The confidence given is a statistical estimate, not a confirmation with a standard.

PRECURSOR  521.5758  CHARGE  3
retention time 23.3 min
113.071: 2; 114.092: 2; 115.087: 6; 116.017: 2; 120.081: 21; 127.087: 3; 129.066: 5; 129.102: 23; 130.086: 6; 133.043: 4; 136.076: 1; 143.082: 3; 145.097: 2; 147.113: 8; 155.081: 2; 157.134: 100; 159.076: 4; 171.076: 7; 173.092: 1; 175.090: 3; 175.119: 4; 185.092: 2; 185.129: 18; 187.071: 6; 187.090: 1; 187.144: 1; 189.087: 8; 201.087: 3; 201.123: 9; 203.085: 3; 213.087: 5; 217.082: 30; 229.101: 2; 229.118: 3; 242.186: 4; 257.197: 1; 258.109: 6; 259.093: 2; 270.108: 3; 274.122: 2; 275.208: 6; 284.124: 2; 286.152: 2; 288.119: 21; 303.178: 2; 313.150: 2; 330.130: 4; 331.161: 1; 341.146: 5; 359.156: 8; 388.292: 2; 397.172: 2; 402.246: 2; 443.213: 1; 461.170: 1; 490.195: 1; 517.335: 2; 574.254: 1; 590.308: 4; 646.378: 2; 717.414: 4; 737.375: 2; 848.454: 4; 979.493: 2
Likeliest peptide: VEPDAGPC[Carbamidomethyl]FGMVQR
Estimated probability: 0.90
Mods: carbamidomethylation on C8
Fragment matches:
immonium F	120.081
immonium C(cam)	133.043
y1	175.119
a2	201.123
b2	229.118
y2-NH3	286.152
y2	303.178
y3	402.246
y5	590.308
y6	737.375

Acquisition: Conditions of this sample: organism: Vibrio anguillarum. Peptides were produced with trypsin as the protease. Which instrument and fragmentation? Q Exactive and HCD.